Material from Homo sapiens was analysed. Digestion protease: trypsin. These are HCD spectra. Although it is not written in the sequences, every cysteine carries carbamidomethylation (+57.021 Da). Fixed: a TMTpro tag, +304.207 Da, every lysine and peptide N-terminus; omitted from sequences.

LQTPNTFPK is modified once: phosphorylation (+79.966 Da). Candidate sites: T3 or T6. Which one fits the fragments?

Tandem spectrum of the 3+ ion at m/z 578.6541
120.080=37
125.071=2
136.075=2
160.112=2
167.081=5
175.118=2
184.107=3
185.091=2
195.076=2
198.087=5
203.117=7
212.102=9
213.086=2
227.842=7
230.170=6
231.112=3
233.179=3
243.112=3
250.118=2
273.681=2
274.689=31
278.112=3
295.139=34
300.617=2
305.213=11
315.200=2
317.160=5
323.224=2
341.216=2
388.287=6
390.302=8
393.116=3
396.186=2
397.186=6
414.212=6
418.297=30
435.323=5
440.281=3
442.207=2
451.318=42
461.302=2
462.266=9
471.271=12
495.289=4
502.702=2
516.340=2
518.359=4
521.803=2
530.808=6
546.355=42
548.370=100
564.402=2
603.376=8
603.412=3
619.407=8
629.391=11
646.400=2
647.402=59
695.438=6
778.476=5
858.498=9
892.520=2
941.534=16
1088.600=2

So it is T6: LQTPNT(ph)FPK. Placement on T6 fits b3 at 647.402 and b5 at 858.498; placement on T3 does not.

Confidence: confident, 99%
Assigned peaks:
y2	548.37
b3	647.40
b2	546.36
y1	451.32
F immonium	120.08
y2²⁺	274.69
b1	418.30
b6-H3PO4	941.53
intact tag	305.21
b3-H2O	629.39
b5	858.50
int. PN	212.10
a3	619.41
a1	390.30
y3	695.44
y4-H3PO4	778.48
a2	518.36
y6-H3PO4²⁺	495.29
int. PN-CO	184.11
int. PNT(ph)	393.12
y5-H3PO4	892.52
b7-H3PO4	1088.60